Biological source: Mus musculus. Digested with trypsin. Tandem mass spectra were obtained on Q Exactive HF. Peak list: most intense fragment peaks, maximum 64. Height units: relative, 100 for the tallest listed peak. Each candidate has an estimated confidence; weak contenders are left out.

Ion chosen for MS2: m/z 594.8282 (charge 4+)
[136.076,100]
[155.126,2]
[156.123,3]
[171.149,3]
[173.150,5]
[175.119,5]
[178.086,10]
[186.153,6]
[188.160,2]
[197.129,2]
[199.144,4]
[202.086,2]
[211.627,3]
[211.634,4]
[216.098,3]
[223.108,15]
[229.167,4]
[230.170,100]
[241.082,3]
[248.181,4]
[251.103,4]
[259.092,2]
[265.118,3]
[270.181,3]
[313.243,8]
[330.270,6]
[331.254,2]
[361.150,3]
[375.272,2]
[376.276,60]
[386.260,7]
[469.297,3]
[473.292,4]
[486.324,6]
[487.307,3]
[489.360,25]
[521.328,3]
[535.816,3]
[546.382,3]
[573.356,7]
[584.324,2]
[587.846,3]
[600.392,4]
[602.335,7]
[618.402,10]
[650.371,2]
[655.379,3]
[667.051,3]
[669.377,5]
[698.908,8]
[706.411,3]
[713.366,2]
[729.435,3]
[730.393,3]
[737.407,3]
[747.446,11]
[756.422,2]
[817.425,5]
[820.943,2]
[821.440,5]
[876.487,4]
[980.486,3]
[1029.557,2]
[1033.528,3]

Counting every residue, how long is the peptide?
Length: 13 residues.

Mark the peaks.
{"376.276": "y1", "489.360": "y2", "618.402": "y3", "747.446": "y4", "876.487": "y5", "698.908": "y7^2+", "756.422": "y8^2+", "820.943": "y9^2+", "251.103": "b2", "980.486": "b6", "669.377": "b7^2+", "600.392": "y3-H2O", "729.435": "y4-H2O", "361.150": "b3-H2O", "223.108": "a2", "216.098": "SQ internal", "241.082": "EE-H2O internal", "259.092": "EE internal", "469.297": "K(tmt)E-H2O internal", "473.292": "DK(tmt) internal", "486.324": "QK(tmt) internal", "487.307": "K(tmt)E internal", "521.328": "K(tmt)Y internal", "573.356": "SQK(tmt) internal", "584.324": "K(tmt)ED-H2O internal", "602.335": "K(tmt)ED internal", "650.371": "K(tmt)YE internal", "730.393": "QK(tmt)ED internal", "136.076": "imm Y", "230.170": "tag ion", "821.440": "y9^2+ 13C"}

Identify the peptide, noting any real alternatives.
YSQK(tmt)EDK(tmt)YEEEIK(tmt)
Posterior probability: 99%

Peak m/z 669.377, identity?
m/z 669.377 is identified as b7^2+, representing the first 7 residues (YSQKEDK), charge 2+.

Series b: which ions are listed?
b2, b6 and b7.

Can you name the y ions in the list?
y1, y2, y3, y4, y5, y7, y8 and y9.